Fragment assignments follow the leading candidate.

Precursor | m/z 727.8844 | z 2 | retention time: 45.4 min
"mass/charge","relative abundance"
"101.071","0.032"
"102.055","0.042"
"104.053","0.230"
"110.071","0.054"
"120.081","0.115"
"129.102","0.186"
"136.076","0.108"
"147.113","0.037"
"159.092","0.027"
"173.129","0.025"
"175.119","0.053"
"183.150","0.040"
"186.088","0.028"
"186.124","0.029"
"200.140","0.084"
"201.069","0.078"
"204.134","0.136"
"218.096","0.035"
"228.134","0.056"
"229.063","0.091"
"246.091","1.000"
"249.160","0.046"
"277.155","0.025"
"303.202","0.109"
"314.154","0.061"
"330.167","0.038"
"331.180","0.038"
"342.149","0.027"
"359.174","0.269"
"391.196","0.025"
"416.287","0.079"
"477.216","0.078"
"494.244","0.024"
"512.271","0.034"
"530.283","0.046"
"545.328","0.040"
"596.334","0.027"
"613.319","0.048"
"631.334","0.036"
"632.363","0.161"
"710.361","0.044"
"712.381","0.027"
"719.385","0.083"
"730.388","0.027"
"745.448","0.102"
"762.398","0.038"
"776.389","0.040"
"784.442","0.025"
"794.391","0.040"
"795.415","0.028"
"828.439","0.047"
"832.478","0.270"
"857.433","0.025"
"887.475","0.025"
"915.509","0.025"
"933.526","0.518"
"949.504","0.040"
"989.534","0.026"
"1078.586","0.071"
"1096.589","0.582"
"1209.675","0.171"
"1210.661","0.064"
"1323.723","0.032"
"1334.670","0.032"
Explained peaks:
y1 +K 147.113
y2 +G 204.134
y3 +V 303.202
y4 +L 416.287
y5 +E 545.328
y6 +S 632.363
y7 +I 745.448
y8 +S 832.478
y9 +T 933.526
y10 +Y 1096.589
y11 +I 1209.675
y12 +N 1323.723
b2 +MN 246.091
b3 +I 359.174
y1-H2O 129.102
y2-H2O 186.124
y9-H2O 915.509
y10-H2O 1078.586
y11-H2O²⁺ 596.334
b2-NH3 229.063
b3-NH3 342.149
a2 218.096
a3 331.180
NI-CO internal 200.140
NI internal 228.134
IY-CO internal 249.160
IY internal 277.155
ISE internal 330.167
NIY internal 391.196
imm(E) 102.055
imm(M) 104.053
imm(Y) 136.076
Interpretation: MNIYTSISELVGK
Certainty: 99%
Competing matches: -
Modifications: none
Elemental formula: C64H107N15O21S
Error: +3.8 ppm
Matched intensity: 77%
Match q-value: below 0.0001
Taxon: Akkermansia muciniphila
Measured neutral mass: 1453.754 Da
Order not shown by the fragments: none

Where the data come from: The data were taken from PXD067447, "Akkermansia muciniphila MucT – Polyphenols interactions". Source species: Akkermansia muciniphila ATCC BAA-835. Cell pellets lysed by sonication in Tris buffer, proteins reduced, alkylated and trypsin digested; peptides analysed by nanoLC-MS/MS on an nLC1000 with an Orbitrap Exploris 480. Conditions of this sample: strain: MucT (ATCC BAA-835); material: cells; medium: basal medium; treatment: vehicle control; time: 12 h. Digest: trypsin. Acquisition: HCD on Orbitrap Exploris 480.